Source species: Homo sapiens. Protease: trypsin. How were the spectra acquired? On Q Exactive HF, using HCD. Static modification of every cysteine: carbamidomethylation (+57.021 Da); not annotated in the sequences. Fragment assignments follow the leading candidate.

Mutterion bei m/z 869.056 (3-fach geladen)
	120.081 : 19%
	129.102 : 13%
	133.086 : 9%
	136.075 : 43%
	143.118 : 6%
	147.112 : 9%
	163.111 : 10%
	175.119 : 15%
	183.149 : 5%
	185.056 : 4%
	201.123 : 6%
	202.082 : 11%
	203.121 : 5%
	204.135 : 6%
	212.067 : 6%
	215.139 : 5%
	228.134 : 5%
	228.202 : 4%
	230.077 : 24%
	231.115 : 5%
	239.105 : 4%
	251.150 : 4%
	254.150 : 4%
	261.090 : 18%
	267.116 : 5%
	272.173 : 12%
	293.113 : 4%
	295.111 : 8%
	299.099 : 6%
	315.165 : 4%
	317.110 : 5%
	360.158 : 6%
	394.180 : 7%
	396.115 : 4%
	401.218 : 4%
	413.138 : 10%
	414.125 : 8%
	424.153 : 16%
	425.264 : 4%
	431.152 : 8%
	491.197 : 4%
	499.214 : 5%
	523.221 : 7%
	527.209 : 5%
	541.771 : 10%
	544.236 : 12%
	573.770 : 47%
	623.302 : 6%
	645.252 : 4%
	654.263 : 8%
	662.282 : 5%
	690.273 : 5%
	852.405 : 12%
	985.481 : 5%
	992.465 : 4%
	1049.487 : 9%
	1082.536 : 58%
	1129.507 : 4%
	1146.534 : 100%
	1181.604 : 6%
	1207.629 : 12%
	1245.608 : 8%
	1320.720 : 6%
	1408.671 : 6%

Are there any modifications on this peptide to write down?
The answer is yes: oxidation on M17.

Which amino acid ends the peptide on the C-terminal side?
Arginine (R).

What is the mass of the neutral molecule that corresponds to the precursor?
The neutral mass is 2604.146 Da, from (m/z − 1.00728) × 3.

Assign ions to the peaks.
y1 +R = 175.119, y3 +HL = 425.264, y8 = 992.465, y9 +G = 1049.487, y10 +P = 1146.534, y10 2+ = 573.770, y11 +V = 1245.608, y11 2+ = 623.302, y12 +Y = 1408.671, b2 +DN = 230.077, b3 +S = 317.110, b4 +N = 431.152, b5 +L = 544.236, y9-CH4SO = 985.481, y10-CH4SO = 1082.536, y10-NH3 = 1129.507, y10-CH4SO 2+ = 541.771, y11-CH4SO = 1181.604, b2-H2O = 212.067, b3-H2O = 299.099, b4-H2O = 413.138, b4-NH3 = 414.125, b5-NH3 = 527.209, b6-NH3 = 690.273, a2 = 202.082, int(MV-CO) = 203.121, int(NL) = 228.134, int(MV) = 231.115, int(HL) = 251.150, int(VPG) = 254.150, int(ME) = 261.090, int(YM-CO) = 267.116, int(EY) = 293.113, int(YM) = 295.111, int(SNL) = 315.165, int(VME) = 360.158, int(YMV) = 394.180, int(MEY) = 424.153, int(MVME) = 491.197, int(VMEY) = 523.221, F immonium = 120.081, Y immonium = 136.075

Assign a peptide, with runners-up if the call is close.
DNSNLYMVMEYVPGGEM(+15.99)FSHLR (near certain)

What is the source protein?
cAMP-dependent protein kinase catalytic subunit alpha (PRKACA, P17612), residues 113 to 134; it is shared, with other genes numbering 1.